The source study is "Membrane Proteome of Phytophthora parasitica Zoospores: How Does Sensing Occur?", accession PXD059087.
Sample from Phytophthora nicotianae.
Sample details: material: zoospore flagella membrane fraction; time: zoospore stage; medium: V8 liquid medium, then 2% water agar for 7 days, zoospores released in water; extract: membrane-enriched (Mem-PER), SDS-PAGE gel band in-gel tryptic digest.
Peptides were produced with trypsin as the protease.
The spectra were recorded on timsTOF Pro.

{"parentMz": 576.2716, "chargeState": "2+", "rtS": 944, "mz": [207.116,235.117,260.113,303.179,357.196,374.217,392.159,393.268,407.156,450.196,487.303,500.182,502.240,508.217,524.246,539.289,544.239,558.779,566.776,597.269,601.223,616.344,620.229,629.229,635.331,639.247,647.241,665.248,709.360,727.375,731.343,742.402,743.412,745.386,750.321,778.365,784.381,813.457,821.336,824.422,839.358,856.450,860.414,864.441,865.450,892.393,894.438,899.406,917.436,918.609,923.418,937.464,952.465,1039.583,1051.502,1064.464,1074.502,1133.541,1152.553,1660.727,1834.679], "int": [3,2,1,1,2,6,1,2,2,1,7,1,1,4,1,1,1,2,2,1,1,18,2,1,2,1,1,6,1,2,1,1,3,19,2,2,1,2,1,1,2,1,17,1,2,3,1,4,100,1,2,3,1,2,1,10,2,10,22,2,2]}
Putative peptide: SFGDEELAQR - 99%
Mods: none; Calculated monoisotopic mass: 1150.5255 Da; Precursor mass error: +2.8 ppm; Matched intensity: 61%; Bonds covered: 7 of 9; Order not shown by the fragments: S1-F2, Q9-R10
Fragment assignments: 303.18 y(2), 374.22 y(3), 487.30 y(4), 616.34 y(5), 745.39 y(6), 860.41 y(7), 917.44 y(8), 407.16 b(4), 665.25 b(6), 727.38 y(6)-H2O, 524.25 y(9)-NH3^2+, 647.24 b(6)-H2O, 207.12 a(2)